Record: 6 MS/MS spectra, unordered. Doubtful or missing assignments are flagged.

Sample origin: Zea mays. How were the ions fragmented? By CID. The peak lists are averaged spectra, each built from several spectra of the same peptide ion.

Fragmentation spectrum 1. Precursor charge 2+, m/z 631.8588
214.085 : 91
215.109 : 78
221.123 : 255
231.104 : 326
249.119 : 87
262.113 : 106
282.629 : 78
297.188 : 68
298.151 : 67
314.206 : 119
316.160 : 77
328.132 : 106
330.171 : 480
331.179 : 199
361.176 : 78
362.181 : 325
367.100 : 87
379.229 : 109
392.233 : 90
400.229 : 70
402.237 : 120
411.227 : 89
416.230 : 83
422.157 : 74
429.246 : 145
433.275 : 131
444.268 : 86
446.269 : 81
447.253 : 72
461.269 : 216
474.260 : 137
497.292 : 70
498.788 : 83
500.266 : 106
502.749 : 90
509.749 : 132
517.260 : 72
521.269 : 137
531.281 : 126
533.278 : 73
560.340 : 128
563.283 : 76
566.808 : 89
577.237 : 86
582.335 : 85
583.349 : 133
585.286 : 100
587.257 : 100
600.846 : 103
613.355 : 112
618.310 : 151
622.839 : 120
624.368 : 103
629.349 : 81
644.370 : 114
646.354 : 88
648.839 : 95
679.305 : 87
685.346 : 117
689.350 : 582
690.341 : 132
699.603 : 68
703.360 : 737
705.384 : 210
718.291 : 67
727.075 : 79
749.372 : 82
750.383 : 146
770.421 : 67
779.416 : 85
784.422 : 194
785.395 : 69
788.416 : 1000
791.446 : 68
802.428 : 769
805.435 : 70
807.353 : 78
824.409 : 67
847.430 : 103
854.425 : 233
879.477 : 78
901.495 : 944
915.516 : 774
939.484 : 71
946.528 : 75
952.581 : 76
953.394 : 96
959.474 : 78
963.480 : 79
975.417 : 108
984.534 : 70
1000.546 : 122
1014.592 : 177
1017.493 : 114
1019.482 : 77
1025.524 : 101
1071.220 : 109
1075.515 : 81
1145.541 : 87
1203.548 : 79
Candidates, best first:
  FTVLVATDVAAR (prob. 99%)
Residues whose order the peaks leave open: F1-T2, A6-T7, A10-R12
Fragment ions:
y5 531.281
y7 703.360
y8 802.428
y9 915.516
y10 1014.592
b2 249.119
b4 461.269
b5 560.340
b8 847.430
b9 946.528
y7-H2O 685.346
y8-H2O 784.422
y8-NH3 785.395
y10-H2O^2 498.788
b2-H2O 231.104
b3-H2O 330.171
b6-H2O 613.355
a2 221.123
a4 433.275
p-H2O^2 622.839
internal TVL 314.206
b3-H2O 13C 331.179

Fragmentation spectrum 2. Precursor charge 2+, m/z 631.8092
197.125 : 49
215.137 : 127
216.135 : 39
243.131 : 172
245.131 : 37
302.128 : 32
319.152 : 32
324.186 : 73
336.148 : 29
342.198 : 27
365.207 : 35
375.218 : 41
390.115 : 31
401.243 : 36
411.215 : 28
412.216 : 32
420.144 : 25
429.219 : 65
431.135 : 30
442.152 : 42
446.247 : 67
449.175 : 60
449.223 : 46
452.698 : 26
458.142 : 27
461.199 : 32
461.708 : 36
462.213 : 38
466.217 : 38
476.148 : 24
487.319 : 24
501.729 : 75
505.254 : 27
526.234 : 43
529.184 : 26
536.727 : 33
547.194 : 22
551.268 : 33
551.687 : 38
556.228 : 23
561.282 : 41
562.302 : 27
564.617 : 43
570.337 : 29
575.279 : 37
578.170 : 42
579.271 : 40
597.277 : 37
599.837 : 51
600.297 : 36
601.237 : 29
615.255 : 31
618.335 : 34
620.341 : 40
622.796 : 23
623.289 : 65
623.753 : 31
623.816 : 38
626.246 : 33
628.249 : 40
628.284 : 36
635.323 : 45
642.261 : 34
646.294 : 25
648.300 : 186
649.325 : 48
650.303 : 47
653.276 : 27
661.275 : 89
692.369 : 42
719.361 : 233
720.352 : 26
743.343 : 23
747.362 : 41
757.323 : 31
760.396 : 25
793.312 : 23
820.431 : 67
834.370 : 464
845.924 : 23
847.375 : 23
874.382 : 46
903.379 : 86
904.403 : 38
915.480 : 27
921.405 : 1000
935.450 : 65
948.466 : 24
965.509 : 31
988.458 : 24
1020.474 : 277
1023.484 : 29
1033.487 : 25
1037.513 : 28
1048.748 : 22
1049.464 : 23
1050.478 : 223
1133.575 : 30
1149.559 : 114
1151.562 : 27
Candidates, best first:
  ELVSN[+0.9840]ASDALDK (prob. 99%)
Residues whose order the peaks leave open: L10-K12
Fragment ions:
y3 375.218
y4 446.247
y5 561.282
y6 648.300
y7 719.361
y8 834.370
y9 921.405
y9^2 461.199
y10 1020.474
y11 1133.575
b2 243.131
b3 342.198
b4 429.219
y9-H2O 903.379
y9-NH3^2 452.698
y10-H2O^2 501.729
b3-H2O 324.186
b4-H2O 411.215
b5-H2O 526.234
b6-H2O 597.277
a2 215.137
p-H2O^2 622.796
p-NH3^2 623.289
internal VSN[+0.9840] 302.128
a2 13C 216.135
y9^2 13C 461.708
y9^2 13C2 462.213

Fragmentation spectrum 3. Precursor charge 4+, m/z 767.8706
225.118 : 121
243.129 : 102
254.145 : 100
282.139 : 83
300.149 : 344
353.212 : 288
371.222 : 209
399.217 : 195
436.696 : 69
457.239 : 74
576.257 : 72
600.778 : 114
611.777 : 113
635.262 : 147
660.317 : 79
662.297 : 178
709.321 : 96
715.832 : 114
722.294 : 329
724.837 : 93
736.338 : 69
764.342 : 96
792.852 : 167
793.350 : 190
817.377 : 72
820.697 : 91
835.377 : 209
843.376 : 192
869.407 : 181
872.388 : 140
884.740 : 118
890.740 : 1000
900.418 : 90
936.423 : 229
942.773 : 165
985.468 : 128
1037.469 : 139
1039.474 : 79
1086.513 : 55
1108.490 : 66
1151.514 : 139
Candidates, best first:
  ELGVPIVM[+15.9949]HDYLTGGFTANTTLSHYC[+57.0215]R (prob. 99%)
Source protein: Ribulose bisphosphate carboxylase large chain (rbcL, P00874) | Residues whose order the peaks leave open: E1-L2, P5-I6, V7-L12, G15-F16, H24-R27
Fragment ions:
y4 635.262
y5 722.294
y6 835.377
y7 936.423
y8 1037.469
y9 1151.514
y9^2 576.257
y10^2 611.777
y11^2 662.297
y13^2 764.342
y14^2 792.852
y15^2 843.376
y21^3 820.697
y23^3 890.740
y25^3 942.773
b2 243.129
b3 300.149
b4 399.217
b2-H2O 225.118
b3-H2O 282.139
a4 371.222
internal GVP 254.145
internal PIVM[+15.9949] 457.239
internal PIVM[+15.9949]HD 709.321
y14^2 13C 793.350

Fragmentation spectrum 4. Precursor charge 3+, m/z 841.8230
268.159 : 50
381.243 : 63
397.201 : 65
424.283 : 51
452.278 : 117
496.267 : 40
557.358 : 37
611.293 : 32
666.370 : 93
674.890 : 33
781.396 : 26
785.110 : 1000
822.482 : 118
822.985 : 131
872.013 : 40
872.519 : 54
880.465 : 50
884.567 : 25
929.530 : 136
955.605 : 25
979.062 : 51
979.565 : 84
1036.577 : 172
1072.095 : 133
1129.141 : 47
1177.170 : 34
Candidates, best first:
  GLPLADVDVPVVGGHAAATILPLLSK (prob. 90%)
Residues whose order the peaks leave open: G1-L2, P10-V12, G13-A17, T19-L21, P22-K26
Fragment ions:
y5 557.358
y8 884.567
y9 955.605
y14^2 674.890
y17^2 822.482
y18^2 872.013
y19^2 929.530
y20^2 979.062
y21^2 1036.577
y22^2 1072.095
y24^2 1177.170
y24^3 785.110
b3 268.159
b4 381.243
b5 452.278
b7 666.370
b8 781.396
b9 880.465
a5 424.283
internal PLAD 397.201
internal PLADV 496.267
internal PLADVD 611.293
y17^2 13C 822.985
y18^2 13C 872.519
y20^2 13C 979.565

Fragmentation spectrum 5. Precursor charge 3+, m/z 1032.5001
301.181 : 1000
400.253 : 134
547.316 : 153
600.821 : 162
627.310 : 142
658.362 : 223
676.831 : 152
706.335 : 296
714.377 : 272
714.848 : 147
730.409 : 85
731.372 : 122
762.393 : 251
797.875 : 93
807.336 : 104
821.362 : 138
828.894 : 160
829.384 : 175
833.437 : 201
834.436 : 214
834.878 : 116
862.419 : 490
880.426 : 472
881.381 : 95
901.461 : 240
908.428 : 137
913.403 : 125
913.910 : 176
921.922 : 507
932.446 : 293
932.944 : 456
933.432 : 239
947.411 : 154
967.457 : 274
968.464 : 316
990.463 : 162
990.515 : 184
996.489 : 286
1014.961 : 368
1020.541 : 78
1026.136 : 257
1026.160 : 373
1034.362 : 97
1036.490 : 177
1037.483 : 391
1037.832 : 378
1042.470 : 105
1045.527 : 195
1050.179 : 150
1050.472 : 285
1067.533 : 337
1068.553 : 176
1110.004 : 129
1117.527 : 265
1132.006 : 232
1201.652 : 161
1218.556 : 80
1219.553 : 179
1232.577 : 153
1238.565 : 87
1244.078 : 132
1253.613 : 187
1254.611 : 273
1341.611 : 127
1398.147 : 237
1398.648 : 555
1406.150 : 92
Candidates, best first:
  GPVENLADHLADPVNN[+0.9840]NAWAYATNFVPGK (prob. 40%)
  GPVENLADHLADPVN[+0.9840]NNAWAYATNFVPGK (prob. 30%)
  GPVENLADHLADPVNNN[+0.9840]AWAYATNFVPGK (prob. 20%)
Fragment ions for the first candidate:
y3 301.181
y4 400.253
y5 547.316
y7 762.393
y8 833.437
y9 996.489
y10 1067.533
y11 1253.613
y11^2 627.310
y17^2 932.446
b9 933.432
b11 1117.527
b12 1232.577
b14^2 714.848
b16^2 829.384
b18^2 921.922
b19^2 1014.961
b20^2 1050.472
b21^2 1132.006
b26^2 1398.147
b14-NH3^2 706.335
b18-NH3^2 913.403
y8 13C 834.436
b18-NH3^2 13C 913.910
y17^2 13C 932.944
y10 13C 1068.553
y11 13C 1254.611
b26^2 13C 1398.648

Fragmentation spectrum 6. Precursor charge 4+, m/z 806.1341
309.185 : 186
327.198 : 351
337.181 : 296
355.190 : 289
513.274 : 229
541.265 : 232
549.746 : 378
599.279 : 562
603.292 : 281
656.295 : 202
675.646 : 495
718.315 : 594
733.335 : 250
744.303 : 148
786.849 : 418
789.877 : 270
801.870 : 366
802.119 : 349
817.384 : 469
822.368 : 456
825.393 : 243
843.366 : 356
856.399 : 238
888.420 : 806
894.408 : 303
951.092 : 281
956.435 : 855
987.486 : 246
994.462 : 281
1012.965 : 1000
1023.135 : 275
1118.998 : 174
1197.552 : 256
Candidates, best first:
  GPSIWDSFAHVPGNIAGNQNGDVAVDQYHR (prob. 90%)
Residues whose order the peaks leave open: G1-P2, S3-I4, S7-H10, P12-N14, G17-D22, Q27-R30
Fragment ions:
y4 603.292
y5 718.315
y6 817.384
y7 888.420
y8 987.486
y14^2 786.849
y15^2 822.368
y19^2 1012.965
y19^3 675.646
y25^3 894.408
y26^3 956.435
y28^3 1023.135
b4 355.190
b5 541.265
b6 656.295
b10^2 549.746
b11 1197.552
b11^2 599.279
b14^2 733.335
b15^2 789.877
b16^2 825.393
b4-H2O 337.181
a4 327.198
a5 513.274
p-NH3^4 801.870
p-NH3^4 13C 802.119